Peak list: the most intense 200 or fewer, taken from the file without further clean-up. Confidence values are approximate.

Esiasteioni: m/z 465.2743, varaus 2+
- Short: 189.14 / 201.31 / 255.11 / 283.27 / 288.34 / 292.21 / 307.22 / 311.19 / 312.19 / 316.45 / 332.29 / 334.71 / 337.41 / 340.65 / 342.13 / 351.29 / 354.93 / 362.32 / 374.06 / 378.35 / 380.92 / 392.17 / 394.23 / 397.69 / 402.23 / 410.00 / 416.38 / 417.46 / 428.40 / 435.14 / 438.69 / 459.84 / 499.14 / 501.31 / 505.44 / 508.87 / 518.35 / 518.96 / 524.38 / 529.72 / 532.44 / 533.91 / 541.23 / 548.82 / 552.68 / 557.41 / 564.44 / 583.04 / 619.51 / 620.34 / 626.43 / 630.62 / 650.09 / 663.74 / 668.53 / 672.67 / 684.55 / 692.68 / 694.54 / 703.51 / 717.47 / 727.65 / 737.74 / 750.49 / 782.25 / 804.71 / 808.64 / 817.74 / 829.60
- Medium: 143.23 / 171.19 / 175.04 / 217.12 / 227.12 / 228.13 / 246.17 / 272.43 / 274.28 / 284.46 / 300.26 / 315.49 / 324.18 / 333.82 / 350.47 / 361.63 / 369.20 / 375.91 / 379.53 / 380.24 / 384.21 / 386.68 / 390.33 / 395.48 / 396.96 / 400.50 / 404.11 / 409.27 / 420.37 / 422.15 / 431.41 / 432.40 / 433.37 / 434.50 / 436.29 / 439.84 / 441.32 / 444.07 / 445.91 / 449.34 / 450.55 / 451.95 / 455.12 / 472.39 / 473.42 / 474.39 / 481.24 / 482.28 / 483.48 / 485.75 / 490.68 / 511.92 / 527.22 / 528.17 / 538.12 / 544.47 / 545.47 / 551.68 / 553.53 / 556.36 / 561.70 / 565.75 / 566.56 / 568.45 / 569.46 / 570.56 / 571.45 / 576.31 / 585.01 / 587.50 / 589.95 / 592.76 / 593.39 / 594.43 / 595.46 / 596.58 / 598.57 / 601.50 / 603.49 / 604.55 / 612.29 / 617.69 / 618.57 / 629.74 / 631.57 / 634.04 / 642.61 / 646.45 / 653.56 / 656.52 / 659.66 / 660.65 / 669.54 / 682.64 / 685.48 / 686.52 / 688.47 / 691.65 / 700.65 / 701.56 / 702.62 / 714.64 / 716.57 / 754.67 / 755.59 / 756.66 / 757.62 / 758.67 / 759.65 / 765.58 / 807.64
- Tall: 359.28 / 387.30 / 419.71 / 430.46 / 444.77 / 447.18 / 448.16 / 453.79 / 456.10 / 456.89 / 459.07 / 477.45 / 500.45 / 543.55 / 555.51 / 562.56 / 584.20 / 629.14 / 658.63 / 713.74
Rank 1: SEGLLAAIR, probability 99%
Modified residues: none
Theoretical neutral mass: 928.5342 Da
Precursor mass error: -0.1 ppm
Bond coverage: 7 of 8
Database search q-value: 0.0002
Residues the ladder does not order: S1-E2
Annotation:
a3	246.17
b3	274.28
y2	288.34
y3	359.28
b4	387.30
y4	430.46
y4 iso1	431.41
p-H2O^2+	456.10
b5	500.45
b5 iso1	501.31
y5	543.55
y5 iso1	544.47
b6	571.45
y6	656.52
y7	713.74
y7 iso1	714.64
b8	755.59

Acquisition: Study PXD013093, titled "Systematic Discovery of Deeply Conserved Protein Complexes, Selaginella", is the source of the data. Species of origin: Selaginella moellendorffii. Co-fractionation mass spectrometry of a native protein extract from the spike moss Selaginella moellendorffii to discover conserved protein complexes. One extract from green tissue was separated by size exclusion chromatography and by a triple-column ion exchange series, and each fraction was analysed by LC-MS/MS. The sample was digested using trypsin. The spectra were recorded on Orbitrap Fusion Lumos. Fragments were measured at unit resolution, so match them within 0.5 m/z.